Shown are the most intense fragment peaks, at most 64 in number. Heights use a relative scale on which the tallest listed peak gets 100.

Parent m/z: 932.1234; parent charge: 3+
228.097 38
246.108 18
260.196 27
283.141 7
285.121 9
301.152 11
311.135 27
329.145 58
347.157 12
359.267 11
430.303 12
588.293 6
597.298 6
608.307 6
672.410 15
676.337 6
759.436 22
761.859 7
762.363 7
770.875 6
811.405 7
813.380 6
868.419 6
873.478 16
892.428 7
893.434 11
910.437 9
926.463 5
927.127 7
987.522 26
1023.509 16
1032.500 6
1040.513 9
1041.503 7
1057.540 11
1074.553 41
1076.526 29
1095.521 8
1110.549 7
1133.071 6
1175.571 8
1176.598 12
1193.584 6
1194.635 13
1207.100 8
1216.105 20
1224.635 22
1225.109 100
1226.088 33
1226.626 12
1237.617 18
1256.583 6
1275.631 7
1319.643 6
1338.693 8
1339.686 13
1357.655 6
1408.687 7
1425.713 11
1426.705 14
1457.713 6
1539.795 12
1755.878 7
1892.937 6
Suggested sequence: TGSTPSIASTHSELSTYSNNSGNAAVIK (0.99)
PTMs: none | Formula: C116H188N34O46 | Calculated mass: 2793.3417 Da | Precursor mass error: +2.4 ppm | From protein: Microtubule-associated tumor suppressor 1 (MTUS1, Q9ULD2) | Position in protein: 797-824 | Species: Homo sapiens | Measured neutral mass: 2793.348 Da | Order not shown by the fragments: T1-S3, P5-H11, S12-E13, S15-T16, G22-A24, I27-K28
Peaks accounted for: 228.10 -> b3-H2O, 246.11 -> b3, 260.20 -> y2, 329.15 -> b4-H2O, 347.16 -> b4, 359.27 -> y3, 430.30 -> y4, 672.41 -> y7, 676.34 -> b14-H2O²⁺, 759.44 -> y8, 873.48 -> y9, 987.52 -> y10, 1040.51 -> b11, 1057.54 -> y11-NH3, 1074.55 -> y11, 1216.11 -> y24-NH3²⁺, 1237.62 -> y12, 1256.58 -> b13, 1408.69 -> y14-NH3, 1425.71 -> y14, 1426.71 -> y14 isotope

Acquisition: Organisms in this study: Homo sapiens and Mus musculus. The proteins underwent trypsin digestion. Which instrument? Q Exactive.